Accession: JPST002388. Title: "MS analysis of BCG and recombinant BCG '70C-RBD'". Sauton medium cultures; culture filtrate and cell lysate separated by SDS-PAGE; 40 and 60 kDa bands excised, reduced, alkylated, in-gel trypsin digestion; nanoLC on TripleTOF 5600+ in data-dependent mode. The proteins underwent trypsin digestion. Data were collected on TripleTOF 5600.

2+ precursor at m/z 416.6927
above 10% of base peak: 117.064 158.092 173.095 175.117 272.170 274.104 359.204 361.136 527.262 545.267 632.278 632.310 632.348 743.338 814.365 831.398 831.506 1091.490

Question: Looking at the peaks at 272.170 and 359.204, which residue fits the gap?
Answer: Taking the difference yields 87.034, in agreement with serine (S), residue mass 87.032.

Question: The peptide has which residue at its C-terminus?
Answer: The residue is arginine (R).

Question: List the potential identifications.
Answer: AESGESPR
Match probability: 0.99

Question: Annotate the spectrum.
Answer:
158.092 → y1-NH3
173.095 → a2
175.117 → y1
272.170 → y2
274.104 → internal ESG
359.204 → y3
361.136 → internal SGES
527.262 → y5-H2O
545.267 → y5
632.310 → y6
743.338 → y7-H2O

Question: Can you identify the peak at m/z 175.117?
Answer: Ion: y1. m/z: 175.117. Corresponds to the last residue (R), charge 1+.

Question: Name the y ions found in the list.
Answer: y1, y2, y3, y5 and y6.

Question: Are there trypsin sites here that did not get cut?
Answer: None present.

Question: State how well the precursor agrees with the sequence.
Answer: We calculate m/z 416.6934, so the error is -1.7 ppm.